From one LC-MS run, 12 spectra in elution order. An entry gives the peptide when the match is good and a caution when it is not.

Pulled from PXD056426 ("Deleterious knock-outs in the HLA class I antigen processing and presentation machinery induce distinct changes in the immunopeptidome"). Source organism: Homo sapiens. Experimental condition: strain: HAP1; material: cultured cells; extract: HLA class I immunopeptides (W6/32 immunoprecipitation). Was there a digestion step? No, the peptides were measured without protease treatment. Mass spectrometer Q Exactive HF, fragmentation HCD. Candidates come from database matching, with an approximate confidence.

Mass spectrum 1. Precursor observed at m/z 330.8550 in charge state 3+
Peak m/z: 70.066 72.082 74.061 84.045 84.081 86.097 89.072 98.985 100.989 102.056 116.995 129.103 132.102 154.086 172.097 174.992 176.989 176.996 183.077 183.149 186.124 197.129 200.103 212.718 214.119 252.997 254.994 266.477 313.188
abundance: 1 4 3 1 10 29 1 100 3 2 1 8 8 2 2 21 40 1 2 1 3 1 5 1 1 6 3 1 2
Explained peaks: 132.10 -> y1; 72.08 -> Imm-V; 74.06 -> Imm-T; 84.05 -> Imm-E-H2O; 84.08 -> Imm-K-NH3; 86.10 -> Imm-L/I; 102.06 -> Imm-E
Potential peptides:
- KVEKGETSL (prob. 0.55)

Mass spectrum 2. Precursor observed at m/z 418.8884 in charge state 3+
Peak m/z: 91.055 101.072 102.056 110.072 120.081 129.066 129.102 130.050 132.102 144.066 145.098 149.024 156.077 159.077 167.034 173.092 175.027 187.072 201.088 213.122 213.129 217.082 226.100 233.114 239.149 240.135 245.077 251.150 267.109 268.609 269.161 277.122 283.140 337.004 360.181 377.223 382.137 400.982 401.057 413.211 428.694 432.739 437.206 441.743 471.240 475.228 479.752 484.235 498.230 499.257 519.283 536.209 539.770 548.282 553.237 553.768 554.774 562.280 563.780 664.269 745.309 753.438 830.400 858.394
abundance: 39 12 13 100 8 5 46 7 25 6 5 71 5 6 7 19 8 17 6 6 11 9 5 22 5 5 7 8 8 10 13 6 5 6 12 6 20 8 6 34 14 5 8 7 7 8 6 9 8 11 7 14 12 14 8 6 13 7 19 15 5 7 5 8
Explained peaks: 132.10 -> y1; 269.16 -> y2; 753.44 -> y6; 377.22 -> y6²⁺; 441.74 -> y7²⁺; 499.26 -> y8²⁺; 563.78 -> y9²⁺; 437.21 -> b7²⁺; 562.28 -> b9²⁺; 251.15 -> y2-H2O; 432.74 -> y7-H2O²⁺; 554.77 -> y9-H2O²⁺; 240.14 -> b2-H2O; 428.69 -> b7-NH3²⁺; 553.77 -> b9-NH3²⁺; 413.21 -> precursor-NH3³⁺; 101.07 -> Imm-Q; 102.06 -> Imm-E; 110.07 -> Imm-H
Potential peptides:
- KEDESQRLHL (prob. 0.99)
Error: +5.5 ppm
Matched intensity: 37%
Protein match: Trichoplein keratin filament-binding protein (TCHP, Q9BT92)

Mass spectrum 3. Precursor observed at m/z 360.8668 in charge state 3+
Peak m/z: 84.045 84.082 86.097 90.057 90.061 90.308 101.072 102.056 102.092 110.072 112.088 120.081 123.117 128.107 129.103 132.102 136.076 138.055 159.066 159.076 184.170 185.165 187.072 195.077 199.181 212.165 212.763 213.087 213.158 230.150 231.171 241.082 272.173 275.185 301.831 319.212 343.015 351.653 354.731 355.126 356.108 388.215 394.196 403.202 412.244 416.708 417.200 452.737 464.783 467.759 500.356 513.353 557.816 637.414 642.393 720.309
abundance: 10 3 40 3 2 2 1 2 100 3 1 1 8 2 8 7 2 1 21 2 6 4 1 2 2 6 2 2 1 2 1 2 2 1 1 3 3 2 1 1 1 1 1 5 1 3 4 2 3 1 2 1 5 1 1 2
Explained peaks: 132.10 -> y1; 231.17 -> y2; 500.36 -> y4; 637.41 -> y5; 319.21 -> y5²⁺; 354.73 -> y6²⁺; 412.24 -> y7²⁺; 213.16 -> y2-H2O; 467.76 -> y8-H2O²⁺; 241.08 -> b2-NH3; 355.13 -> b3-H2O; 356.11 -> b3-NH3; 720.31 -> b6-NH3; 416.71 -> b7-H2O²⁺; 417.20 -> b7-NH3²⁺; 101.07 -> a1; 84.05 -> Imm-E-H2O; 86.10 -> Imm-L/I; 102.06 -> Imm-E; 110.07 -> Imm-H; 112.09 -> Imm-R-NH3
Potential peptides:
- QEDAHRIVL (prob. 0.99)
Error: +5.7 ppm
Matched intensity: 30%
Protein match: Patatin-like phospholipase domain-containing protein 6 (PNPLA6, Q8IY17)

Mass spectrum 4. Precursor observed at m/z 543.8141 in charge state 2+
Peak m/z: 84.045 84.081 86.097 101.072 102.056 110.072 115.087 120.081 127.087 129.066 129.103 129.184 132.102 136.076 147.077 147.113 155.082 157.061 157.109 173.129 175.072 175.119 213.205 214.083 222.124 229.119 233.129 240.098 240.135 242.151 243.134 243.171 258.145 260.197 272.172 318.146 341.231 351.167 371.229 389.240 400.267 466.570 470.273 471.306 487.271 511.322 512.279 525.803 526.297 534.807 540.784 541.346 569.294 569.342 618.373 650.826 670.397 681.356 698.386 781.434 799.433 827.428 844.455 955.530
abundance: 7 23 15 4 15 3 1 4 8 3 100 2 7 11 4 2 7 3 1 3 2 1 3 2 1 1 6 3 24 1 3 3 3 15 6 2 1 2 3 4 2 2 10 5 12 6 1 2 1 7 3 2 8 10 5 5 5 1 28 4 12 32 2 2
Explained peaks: 132.10 -> y1; 260.20 -> y2; 389.24 -> y3; 341.23 -> b3; 470.27 -> b4; 569.34 -> b5; 698.39 -> b6; 827.43 -> b7; 955.53 -> b8; 243.17 -> y2-NH3; 371.23 -> y3-H2O; 681.36 -> b6-NH3; 541.35 -> a5; 799.43 -> a7; 534.81 -> precursor-H2O²⁺; 84.05 -> Imm-E-H2O; 84.08 -> Imm-K-NH3; 86.10 -> Imm-L/I; 102.06 -> Imm-E
Potential peptides:
- RLAEVEEKL (prob. 0.99)
Error: +5.1 ppm
Matched intensity: 41%
Protein match: Centromere-associated protein E (CENPE, Q02224)

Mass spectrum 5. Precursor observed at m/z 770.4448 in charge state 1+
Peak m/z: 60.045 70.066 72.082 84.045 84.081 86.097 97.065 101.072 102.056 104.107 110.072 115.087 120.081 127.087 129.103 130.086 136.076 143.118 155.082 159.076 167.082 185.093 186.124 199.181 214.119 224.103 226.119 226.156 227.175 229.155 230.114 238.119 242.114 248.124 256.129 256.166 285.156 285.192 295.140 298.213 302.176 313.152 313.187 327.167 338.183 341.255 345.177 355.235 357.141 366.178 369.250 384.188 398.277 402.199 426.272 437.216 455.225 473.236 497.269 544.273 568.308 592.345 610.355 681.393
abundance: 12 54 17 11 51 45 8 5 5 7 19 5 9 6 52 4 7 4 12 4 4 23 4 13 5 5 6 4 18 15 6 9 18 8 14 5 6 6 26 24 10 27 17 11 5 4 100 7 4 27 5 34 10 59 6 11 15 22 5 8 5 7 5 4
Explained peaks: 248.12 -> y3; 345.18 -> y4; 402.20 -> y5; 473.24 -> y6; 544.27 -> y7; 227.18 -> b2; 298.21 -> b3; 369.25 -> b4; 426.27 -> b5; 610.36 -> b7; 681.39 -> b8; 230.11 -> y3-H2O; 327.17 -> y4-H2O; 384.19 -> y5-H2O; 455.23 -> y6-H2O; 592.35 -> b7-H2O; 199.18 -> a2; 341.26 -> a4; 398.28 -> a5; 127.09 -> internal GP-CO; 155.08 -> internal GP; 159.08 -> internal SA; 167.08 -> internal PS-H2O; 185.09 -> internal PS; 224.10 -> internal GPS-H2O; 226.12 -> internal AGP; 238.12 -> internal PSA-H2O; 242.11 -> internal GPS; 256.13 -> internal PSA; 256.17 -> internal LAA; 313.15 -> internal AGPS; 313.19 -> internal LAAG; 60.05 -> Imm-S; 70.07 -> Imm-P; 86.10 -> Imm-L/I
Potential peptides:
- LLAAGPSAA (prob. 0.99)
Error: +5.3 ppm
Matched intensity: 64%
Protein match: Nuclear pore membrane glycoprotein 210 (NUP210, Q8TEM1)

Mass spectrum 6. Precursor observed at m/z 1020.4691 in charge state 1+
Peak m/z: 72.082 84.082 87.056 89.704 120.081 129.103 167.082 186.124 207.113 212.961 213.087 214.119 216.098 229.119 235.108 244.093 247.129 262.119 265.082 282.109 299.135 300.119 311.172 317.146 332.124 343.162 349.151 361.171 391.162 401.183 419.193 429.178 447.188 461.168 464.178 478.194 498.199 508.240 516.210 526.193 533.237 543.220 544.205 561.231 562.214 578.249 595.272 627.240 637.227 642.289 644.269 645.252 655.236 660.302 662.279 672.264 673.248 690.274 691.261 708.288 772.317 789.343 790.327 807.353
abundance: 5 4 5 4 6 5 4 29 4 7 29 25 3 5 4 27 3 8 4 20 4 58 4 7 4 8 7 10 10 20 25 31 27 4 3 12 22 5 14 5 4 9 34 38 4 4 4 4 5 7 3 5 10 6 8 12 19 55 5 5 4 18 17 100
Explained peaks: 247.13 -> y2; 361.17 -> y3; 508.24 -> y4; 595.27 -> y5; 807.35 -> y7; 214.12 -> b2; 311.17 -> b3; 660.30 -> b6; 229.12 -> y2-H2O; 343.16 -> y3-H2O; 578.25 -> y5-NH3; 789.34 -> y7-H2O; 790.33 -> y7-NH3; 642.29 -> b6-H2O; 87.06 -> a1; 186.12 -> a2; 282.11 -> internal PDS-H2O; 300.12 -> internal PDS; 349.15 -> internal SFN; 391.16 -> internal FNE; 447.19 -> internal PDSF; 464.18 -> internal DSFN; 478.19 -> internal SFNE; 561.23 -> internal PDSFN; 690.27 -> internal PDSFNE; 72.08 -> Imm-V; 120.08 -> Imm-F
Potential peptides:
- NVPDSFNEV (prob. 0.99)
Error: +5.7 ppm
Matched intensity: 57%
Protein match: Integrator complex subunit 2 (INTS2, Q9H0H0)

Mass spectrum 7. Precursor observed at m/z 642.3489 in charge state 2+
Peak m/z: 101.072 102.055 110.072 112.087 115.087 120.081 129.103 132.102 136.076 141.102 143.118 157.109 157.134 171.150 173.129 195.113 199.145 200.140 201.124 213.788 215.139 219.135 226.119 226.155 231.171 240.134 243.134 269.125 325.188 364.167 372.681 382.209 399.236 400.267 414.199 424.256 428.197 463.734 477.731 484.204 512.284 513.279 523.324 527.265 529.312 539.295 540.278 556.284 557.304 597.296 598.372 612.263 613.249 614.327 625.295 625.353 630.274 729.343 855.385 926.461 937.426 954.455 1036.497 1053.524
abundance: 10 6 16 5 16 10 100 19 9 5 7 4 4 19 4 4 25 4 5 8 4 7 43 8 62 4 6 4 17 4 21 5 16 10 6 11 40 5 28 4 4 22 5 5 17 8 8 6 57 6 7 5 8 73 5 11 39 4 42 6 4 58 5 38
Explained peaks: 132.10 -> y1; 231.17 -> y2; 630.27 -> b5; 364.17 -> b6²⁺; 855.39 -> b7; 428.20 -> b7²⁺; 954.46 -> b8; 477.73 -> b8²⁺; 1053.52 -> b9; 527.27 -> b9²⁺; 240.13 -> b2-H2O; 484.20 -> b4-H2O; 612.26 -> b5-H2O; 613.25 -> b5-NH3; 937.43 -> b8-NH3; 1036.50 -> b9-NH3; 926.46 -> a8; 325.19 -> internal PQV; 424.26 -> internal PQVV; 523.32 -> internal PQVVV; 101.07 -> Imm-Q; 102.06 -> Imm-E
Potential peptides:
- KEDEQPQVVVL (prob. 0.99)
Error: +5.0 ppm
Matched intensity: 41%
Protein match: Uncharacterized protein KIAA1143 (KIAA1143, Q96AT1)

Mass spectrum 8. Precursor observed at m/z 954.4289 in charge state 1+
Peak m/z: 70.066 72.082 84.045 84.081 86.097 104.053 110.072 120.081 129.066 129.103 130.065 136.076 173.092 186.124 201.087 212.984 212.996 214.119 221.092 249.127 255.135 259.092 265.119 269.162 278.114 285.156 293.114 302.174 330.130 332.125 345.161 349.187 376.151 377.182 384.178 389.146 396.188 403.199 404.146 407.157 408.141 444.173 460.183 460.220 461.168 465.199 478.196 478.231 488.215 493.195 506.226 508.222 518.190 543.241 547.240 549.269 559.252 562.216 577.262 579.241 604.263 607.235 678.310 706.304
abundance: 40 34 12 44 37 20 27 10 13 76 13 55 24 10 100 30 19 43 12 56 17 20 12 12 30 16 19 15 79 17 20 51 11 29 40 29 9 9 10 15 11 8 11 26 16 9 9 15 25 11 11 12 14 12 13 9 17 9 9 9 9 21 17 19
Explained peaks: 249.13 -> y2; 201.09 -> b2; 330.13 -> b3; 493.20 -> b4; 607.24 -> b6; 706.30 -> b7; 173.09 -> a2; 465.20 -> a4; 579.24 -> a6; 678.31 -> a7; 214.12 -> internal GGV; 278.11 -> internal YGG; 345.16 -> internal GGVM; 377.18 -> internal YGGV; 407.16 -> internal EYGG; 72.08 -> Imm-V; 84.05 -> Imm-E-H2O; 104.05 -> Imm-M; 136.08 -> Imm-Y
Potential peptides:
- AEEYGGVMV (prob. 0.98)
Error: +5.4 ppm
Matched intensity: 41%
Protein match: Vigilin (HDLBP, Q00341)

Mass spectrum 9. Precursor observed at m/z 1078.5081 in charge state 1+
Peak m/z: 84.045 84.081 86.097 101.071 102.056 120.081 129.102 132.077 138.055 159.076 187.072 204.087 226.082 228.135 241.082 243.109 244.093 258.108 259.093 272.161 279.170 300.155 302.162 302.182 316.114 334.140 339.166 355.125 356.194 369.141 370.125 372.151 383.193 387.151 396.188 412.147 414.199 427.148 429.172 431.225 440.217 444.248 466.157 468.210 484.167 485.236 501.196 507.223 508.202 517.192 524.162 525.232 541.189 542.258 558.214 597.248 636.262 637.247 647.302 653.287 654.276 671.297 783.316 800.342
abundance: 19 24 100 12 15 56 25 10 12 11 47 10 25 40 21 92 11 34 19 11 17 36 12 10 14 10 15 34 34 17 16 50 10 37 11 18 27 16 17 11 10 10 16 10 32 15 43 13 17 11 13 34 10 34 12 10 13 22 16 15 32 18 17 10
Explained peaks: 279.17 -> y2; 187.07 -> b2; 300.16 -> b3; 414.20 -> b4; 542.26 -> b5; 671.30 -> b6; 800.34 -> b7; 647.30 -> y5-H2O; 396.19 -> b4-H2O; 525.23 -> b5-NH3; 653.29 -> b6-H2O; 654.28 -> b6-NH3; 783.32 -> b7-NH3; 159.08 -> a2; 272.16 -> a3; 356.19 -> internal INQ; 369.14 -> internal QEE-H2O; 372.15 -> internal NQE; 387.15 -> internal QEE; 485.24 -> internal EINQ; 501.20 -> internal NQEE; 84.05 -> Imm-E-H2O; 86.10 -> Imm-L/I; 101.07 -> Imm-Q; 102.06 -> Imm-E; 120.08 -> Imm-F
Potential peptides:
- GEINQEEFI (prob. 0.99)
Error: +2.8 ppm
Matched intensity: 51%
Protein match: Centrin-3 (CETN3, O15182)

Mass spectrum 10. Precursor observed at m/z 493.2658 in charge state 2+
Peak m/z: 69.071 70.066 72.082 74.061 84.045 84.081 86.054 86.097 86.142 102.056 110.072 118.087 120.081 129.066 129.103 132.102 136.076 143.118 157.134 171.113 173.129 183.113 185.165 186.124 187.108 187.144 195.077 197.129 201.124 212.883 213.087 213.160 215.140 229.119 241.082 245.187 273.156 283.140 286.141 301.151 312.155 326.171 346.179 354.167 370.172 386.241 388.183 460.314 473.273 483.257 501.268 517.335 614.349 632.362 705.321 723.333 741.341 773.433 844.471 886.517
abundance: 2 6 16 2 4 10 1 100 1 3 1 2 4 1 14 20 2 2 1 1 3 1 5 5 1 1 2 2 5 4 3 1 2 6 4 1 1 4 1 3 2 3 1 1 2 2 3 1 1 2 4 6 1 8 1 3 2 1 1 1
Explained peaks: 132.10 -> y1; 245.19 -> y2; 460.31 -> y4; 517.34 -> y5; 632.36 -> y6; 241.08 -> b2; 354.17 -> b3; 741.34 -> b7; 614.35 -> y6-H2O; 723.33 -> b7-H2O; 84.05 -> a1; 213.09 -> a2; 326.17 -> a3; 173.13 -> internal SL-CO; 183.11 -> internal SL-H2O; 186.12 -> internal GK; 201.12 -> internal SL; 229.12 -> internal ID; 273.16 -> internal GKS; 286.14 -> internal IDG; 301.15 -> internal DGK; 386.24 -> internal GKSL; 388.18 -> internal DGKS; 84.08 -> Imm-K-NH3; 86.10 -> Imm-L/I; 102.06 -> Imm-E
Potential peptides:
- [Gln->pyro-Glu]-QEIDGKSLL (prob. 0.99)
Error: +4.3 ppm
Matched intensity: 67%

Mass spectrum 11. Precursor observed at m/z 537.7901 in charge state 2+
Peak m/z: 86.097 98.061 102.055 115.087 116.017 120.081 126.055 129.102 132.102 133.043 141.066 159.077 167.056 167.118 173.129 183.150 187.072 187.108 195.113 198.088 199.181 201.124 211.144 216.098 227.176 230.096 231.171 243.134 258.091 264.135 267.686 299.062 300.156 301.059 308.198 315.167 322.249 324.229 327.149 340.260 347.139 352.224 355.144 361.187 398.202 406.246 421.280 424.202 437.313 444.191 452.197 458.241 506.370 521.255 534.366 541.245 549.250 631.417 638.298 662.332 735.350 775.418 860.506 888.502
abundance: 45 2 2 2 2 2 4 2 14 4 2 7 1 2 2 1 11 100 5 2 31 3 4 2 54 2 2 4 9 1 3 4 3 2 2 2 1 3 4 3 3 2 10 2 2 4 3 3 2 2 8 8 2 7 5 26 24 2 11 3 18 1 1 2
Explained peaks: 132.10 -> y1; 231.17 -> y2; 775.42 -> y7; 888.50 -> y8; 187.07 -> b2; 300.16 -> b3; 159.08 -> a2; 86.10 -> Imm-L/I; 102.06 -> Imm-E
Potential peptides:
- GELESLNTVL (prob. 0.90)
Error: +4.8 ppm
Matched intensity: 17%
Protein match: FIGNL1-interacting regulator of recombination and mitosis (FIRRM, Q9NSG2)

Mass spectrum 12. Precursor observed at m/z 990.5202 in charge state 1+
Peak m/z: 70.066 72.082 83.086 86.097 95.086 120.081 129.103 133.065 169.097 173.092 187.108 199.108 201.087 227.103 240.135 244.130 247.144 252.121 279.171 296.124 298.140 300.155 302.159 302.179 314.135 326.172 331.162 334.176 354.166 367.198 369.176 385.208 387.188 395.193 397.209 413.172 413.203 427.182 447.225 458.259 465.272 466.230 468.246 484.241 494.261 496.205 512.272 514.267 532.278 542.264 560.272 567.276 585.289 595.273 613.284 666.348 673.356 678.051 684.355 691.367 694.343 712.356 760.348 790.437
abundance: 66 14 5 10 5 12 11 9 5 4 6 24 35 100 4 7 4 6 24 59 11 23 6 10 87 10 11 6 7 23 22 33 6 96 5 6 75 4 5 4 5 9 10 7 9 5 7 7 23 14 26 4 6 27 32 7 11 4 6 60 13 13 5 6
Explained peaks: 279.17 -> y2; 465.27 -> y4; 691.37 -> y6; 790.44 -> y7; 201.09 -> b2; 300.16 -> b3; 397.21 -> b4; 613.28 -> b6; 712.36 -> b7; 673.36 -> y6-H2O; 595.27 -> b6-H2O; 694.34 -> b7-H2O; 173.09 -> a2; 585.29 -> a6; 684.36 -> a7; 296.12 -> internal PES-H2O; 314.14 -> internal PES; 326.17 -> internal EVP; 334.18 -> internal SVF; 413.20 -> internal VPES; 560.27 -> internal PESVF; 70.07 -> Imm-P; 72.08 -> Imm-V; 86.10 -> Imm-L/I; 120.08 -> Imm-F
Potential peptides:
- AEVPESVFL (prob. 0.99)
Error: +6.0 ppm
Matched intensity: 54%
Protein match: Tumor necrosis factor alpha-induced protein 2 (TNFAIP2, Q03169)